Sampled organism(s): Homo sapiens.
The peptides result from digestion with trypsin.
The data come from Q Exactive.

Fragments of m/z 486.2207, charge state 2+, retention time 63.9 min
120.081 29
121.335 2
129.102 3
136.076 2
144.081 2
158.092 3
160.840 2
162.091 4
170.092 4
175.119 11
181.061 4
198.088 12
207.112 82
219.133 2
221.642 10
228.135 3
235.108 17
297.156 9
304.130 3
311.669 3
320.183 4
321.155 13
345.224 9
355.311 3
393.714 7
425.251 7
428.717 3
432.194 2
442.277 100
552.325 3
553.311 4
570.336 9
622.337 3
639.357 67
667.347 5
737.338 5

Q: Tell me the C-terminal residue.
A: Arginine, symbol R.

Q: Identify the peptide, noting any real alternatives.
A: SFS(ph)QPGLR - 99%

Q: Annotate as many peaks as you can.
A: F immonium = 120.081, y1-NH3 = 158.092, y1 = 175.119, a2 = 207.112, y4++ = 221.642, b2 = 235.108, b3-H3PO4 = 304.130, y6-H3PO4++ = 320.183, y3 = 345.224, y7-H3PO4++ = 393.714, y4-NH3 = 425.251, y4 = 442.277, y5-NH3 = 553.311, y5 = 570.336, y6-H3PO4 = 639.357, y6 = 737.338

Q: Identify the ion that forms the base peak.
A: mz=442.277; ion=y4; description=the last 4 residues (PGLR), charge 1+

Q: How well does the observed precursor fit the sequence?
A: With a calculated m/z of 486.2209, the error comes to -0.5 ppm.

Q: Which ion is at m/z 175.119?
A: What appears at m/z 175.119 is y1, namely the last residue (R), charge 1+.

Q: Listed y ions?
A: y1, y3, y4, y5 and y6.